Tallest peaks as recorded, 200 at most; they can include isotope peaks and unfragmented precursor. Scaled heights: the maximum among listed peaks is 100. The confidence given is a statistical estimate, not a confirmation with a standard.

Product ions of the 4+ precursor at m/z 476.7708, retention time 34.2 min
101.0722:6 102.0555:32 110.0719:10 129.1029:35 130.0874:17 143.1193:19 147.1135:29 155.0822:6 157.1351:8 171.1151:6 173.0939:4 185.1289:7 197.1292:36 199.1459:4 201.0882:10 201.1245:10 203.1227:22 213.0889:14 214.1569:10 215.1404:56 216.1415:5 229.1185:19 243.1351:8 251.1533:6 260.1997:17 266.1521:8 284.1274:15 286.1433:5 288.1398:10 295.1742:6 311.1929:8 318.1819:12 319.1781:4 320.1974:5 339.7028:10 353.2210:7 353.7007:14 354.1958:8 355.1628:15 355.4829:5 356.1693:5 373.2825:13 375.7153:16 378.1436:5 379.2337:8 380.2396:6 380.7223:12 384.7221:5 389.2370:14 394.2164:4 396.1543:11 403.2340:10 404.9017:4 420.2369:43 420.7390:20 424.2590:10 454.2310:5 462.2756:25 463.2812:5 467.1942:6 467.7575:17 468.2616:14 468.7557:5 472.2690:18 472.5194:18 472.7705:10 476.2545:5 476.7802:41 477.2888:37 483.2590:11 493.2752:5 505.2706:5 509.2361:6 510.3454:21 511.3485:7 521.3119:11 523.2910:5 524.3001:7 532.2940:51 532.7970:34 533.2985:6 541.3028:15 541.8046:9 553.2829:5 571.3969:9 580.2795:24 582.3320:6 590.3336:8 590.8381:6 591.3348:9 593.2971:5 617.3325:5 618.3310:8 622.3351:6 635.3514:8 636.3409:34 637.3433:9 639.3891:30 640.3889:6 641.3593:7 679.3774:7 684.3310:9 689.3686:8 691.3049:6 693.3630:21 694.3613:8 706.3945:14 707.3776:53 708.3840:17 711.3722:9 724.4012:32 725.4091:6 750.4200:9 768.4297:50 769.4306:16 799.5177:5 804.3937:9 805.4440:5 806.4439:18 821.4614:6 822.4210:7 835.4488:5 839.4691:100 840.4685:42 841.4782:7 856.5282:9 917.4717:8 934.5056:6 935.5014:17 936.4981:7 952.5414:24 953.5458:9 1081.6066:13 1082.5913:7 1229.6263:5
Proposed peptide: QLKPADAVEIAEEHLLK
Posterior probability: 99%
Mods: none; Precursor error: +6.6 ppm; Matched intensity: 71%; Backbone bonds with an ion: 10 of 16; Precursor neutral mass: 1903.054 Da; Residues whose order the peaks leave open: Q1-A7
Interpreted peaks: a1 at 101.0722, imm E at 102.0555, imm H at 110.0719, y1-H2O at 129.1029, y1-NH3 at 130.0874, internal-AV-CO at 143.1193, y1 at 147.1135, internal-IA-CO at 157.1351, internal-AV at 171.1151, internal-AE-CO at 173.0939, internal-IA at 185.1289, internal-AE at 201.0882, internal-VE-CO at 201.1245, a2 at 214.1569, internal-EI-CO at 215.1404, internal-EI-CO M+1 at 216.1415, internal-VE at 229.1185, internal-EI at 243.1351, internal-HL at 251.1533, y2 at 260.1997, internal-PAD at 284.1274, internal-DAV at 286.1433, y5-H2O++ at 311.1929, b6-H2O++ at 318.1819, y5++ at 320.1974, b3-NH3 at 353.2210, b7-H2O++ at 353.7007, b7-NH3++ at 354.1958, internal-PADA at 355.1628, internal-PADA M+1 at 356.1693, y3 at 373.2825, y6-H2O++ at 375.7153, internal-EEH-H2O at 378.1436, y6++ at 384.7221, internal-EEH at 396.1543, b8-H2O++ at 403.2340, y7++ at 420.2369, y7++ M+1 at 420.7390, internal-PADAV at 454.2310, internal-AEEH at 467.1942, b9-H2O++ at 467.7575, b9-H2O++ M+1 at 468.2616, parent-H2O++++ at 472.2690, parent-NH3++++ at 472.5194, parent-NH3++++ M+1 at 472.7705, internal-EEHL at 509.2361, y4 at 510.3454, y4 M+1 at 511.3485, b5-NH3 at 521.3119, b10-H2O++ at 524.3001, y9-H2O++ at 532.2940, y9-H2O++ M+1 at 532.7970, y9-H2O++ M+2 at 533.2985, y9++ at 541.3028, y9++ M+1 at 541.8046, y10-NH3++ at 582.3320, b6-H2O at 635.3514, b6-NH3 at 636.3409, b6-NH3 M+1 at 637.3433, y5 at 639.3891, y5 M+1 at 640.3889, b7-H2O at 706.3945, b7-NH3 at 707.3776, b7-NH3 M+1 at 708.3840, b7 at 724.4012, b7 M+1 at 725.4091, y6-H2O at 750.4200, y6 at 768.4297, y6 M+1 at 769.4306, b8-NH3 at 806.4439, y7-H2O at 821.4614, y7 at 839.4691, y7 M+1 at 840.4685, y7 M+2 at 841.4782, b9-H2O at 934.5056, b9-NH3 at 935.5014, b9-NH3 M+1 at 936.4981, y8 at 952.5414, y8 M+1 at 953.5458, y9 at 1081.6066

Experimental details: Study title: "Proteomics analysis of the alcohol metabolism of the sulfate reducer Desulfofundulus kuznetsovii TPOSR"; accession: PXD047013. Taxonomy: Desulfofundulus sp. TPOSR. The sample: strain: TPOSR (DSM 110707); genome: GCF_011393055.1; material: cells; treatment: methanol (20 mM) as electron donor; time: mid-exponential phase. Protein cleavage by trypsin. Spectra from Orbitrap Exploris 480, fragmentation method HCD.